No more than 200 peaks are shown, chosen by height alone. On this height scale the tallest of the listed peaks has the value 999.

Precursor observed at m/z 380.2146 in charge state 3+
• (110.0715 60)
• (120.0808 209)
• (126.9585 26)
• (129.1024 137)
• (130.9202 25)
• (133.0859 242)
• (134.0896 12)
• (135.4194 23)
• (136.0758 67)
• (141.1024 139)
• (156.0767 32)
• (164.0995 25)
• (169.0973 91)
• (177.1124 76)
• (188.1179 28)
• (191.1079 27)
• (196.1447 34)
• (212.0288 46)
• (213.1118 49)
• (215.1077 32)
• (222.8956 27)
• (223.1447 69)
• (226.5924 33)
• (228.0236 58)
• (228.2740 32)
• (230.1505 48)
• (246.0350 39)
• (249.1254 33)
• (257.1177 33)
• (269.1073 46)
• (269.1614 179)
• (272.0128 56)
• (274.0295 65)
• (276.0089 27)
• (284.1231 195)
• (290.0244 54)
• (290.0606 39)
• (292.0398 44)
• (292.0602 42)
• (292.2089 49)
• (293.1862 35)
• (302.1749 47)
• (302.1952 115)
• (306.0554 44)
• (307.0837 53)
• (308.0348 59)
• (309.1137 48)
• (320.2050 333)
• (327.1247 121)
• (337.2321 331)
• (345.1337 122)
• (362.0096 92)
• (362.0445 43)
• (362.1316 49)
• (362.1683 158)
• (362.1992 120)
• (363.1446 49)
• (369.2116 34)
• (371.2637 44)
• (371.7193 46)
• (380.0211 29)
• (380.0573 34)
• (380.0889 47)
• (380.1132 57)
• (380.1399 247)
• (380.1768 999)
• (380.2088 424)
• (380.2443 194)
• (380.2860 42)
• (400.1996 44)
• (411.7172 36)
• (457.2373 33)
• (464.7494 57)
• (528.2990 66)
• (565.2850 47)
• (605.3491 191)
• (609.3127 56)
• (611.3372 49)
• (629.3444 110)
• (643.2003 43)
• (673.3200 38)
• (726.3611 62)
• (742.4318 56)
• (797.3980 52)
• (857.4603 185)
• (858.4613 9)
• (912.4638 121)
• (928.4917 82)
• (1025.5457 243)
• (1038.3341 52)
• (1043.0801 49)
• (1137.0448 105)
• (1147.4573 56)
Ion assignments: y2 +HL at 269.16; y3 +M at 400.20; y4 +K at 528.30; y5 +T at 629.34; y6 +L at 742.43; y6²⁺ at 371.72; y7 +D at 857.46; y8 +A at 928.49; y8²⁺ at 464.75; y9 +P at 1025.55; b6 at 611.34; imm H at 110.07; y7+i at 858.46
Putative peptide: LPADLTKMHL - 0.99
Modifications: none
Formula: C51H87N13O14S
Monoisotopic mass: 1137.6216 Da
Mass error: +0.3 ppm
Backbone bonds with an ion: 8 of 9
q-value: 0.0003
Organism: Homo sapiens
Neutral mass: 1137.622 Da
Order not shown by the fragments: H9-L10

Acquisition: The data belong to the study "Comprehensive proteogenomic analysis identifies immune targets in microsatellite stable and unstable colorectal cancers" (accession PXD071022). The sample comes from Homo sapiens. The sample: material: primary tumor tissue (colon); clinical group: colorectal adenocarcinoma; extract: HLA class I peptides (W6/32 immunoprecipitation). Digestion: none; peptides measured without protease treatment. Instrument: Orbitrap Ascend.